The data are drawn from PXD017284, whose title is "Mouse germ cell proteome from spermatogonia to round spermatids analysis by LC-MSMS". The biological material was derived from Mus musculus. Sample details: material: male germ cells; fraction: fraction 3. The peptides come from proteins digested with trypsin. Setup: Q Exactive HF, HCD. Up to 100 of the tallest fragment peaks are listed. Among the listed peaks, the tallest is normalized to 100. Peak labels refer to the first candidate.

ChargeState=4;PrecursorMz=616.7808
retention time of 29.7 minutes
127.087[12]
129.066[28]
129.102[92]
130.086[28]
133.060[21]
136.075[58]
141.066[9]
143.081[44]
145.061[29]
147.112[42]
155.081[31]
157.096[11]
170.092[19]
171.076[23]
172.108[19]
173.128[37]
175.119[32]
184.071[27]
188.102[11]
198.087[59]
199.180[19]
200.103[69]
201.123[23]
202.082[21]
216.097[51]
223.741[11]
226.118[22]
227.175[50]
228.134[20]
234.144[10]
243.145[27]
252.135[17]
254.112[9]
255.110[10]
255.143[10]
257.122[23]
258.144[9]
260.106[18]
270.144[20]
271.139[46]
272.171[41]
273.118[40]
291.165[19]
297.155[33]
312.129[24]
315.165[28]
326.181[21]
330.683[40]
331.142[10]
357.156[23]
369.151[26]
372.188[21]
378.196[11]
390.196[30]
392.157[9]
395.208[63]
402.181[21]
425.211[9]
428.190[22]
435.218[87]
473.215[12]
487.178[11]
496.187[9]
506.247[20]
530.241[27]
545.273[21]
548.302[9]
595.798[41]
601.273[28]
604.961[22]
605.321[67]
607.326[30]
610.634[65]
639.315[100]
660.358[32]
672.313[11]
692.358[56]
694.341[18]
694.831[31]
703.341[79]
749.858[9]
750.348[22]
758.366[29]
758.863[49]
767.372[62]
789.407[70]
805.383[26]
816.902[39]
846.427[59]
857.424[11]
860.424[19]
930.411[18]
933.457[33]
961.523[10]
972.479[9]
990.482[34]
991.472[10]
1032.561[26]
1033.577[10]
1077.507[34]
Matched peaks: {"y1+": 147.112, "y2+": 234.144, "y3+": 291.165, "y4+": 378.196, "y5+": 435.218, "y6+": 548.302, "y7+": 605.321, "y8+": 692.358, "y9+": 789.407, "y9++": 395.208, "y10+": 846.427, "y11+": 933.457, "y12+": 990.482, "y13+": 1077.507, "b2+": 143.081, "b3+": 200.103, "b4+": 271.139, "b5+": 402.181, "b6+": 473.215, "b7+": 530.241, "b8+": 601.273, "b9+": 672.313, "b13+": 930.411, "y1-H2O+": 129.102, "y1-NH3+": 130.086, "y12-H2O+": 972.479, "a3+": 172.108, "a4+": 243.145, "int GGS-H2O": 184.071, "int SGA-H2O": 198.087, "int GGS": 202.082, "int SGA": 216.097, "int GLG": 228.134, "int GAAG": 257.122, "int SGL": 258.144, "int GAM": 260.106, "int AGGS": 273.118, "int SGLG": 315.165, "int AGAM": 331.142}
Proposed sequence: AAGAMAGAAGGSGAGGSGGASGSGPSGLGSGSK
Assignment confidence: near certain
Modifications: none
Molecular formula: C95H158N34O41S
Explained intensity: 46%
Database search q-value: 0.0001